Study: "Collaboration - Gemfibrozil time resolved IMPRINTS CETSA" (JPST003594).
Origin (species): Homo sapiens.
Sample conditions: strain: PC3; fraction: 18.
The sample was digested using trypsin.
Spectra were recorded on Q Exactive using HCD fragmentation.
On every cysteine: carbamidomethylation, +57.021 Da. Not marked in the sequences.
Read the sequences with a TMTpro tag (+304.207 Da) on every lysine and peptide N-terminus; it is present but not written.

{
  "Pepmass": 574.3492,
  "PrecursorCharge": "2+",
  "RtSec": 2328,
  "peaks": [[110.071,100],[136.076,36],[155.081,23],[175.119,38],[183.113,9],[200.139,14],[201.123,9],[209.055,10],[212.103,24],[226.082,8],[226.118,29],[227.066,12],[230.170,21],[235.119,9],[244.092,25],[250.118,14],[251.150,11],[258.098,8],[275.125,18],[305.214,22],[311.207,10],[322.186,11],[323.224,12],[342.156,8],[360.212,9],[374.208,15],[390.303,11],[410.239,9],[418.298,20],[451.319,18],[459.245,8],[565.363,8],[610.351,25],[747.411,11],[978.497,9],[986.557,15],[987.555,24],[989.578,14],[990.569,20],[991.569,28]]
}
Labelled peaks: 110.07 -> imm H | 175.12 -> y1 | 305.21 -> tag ion | 342.16 -> internal-FGH | 374.21 -> b4 2+ | 610.35 -> b3 | 747.41 -> b4
Assignment: TFGHLLR
How sure: 80%
Other contenders: nothing close
Neutral mass: 1146.684 Da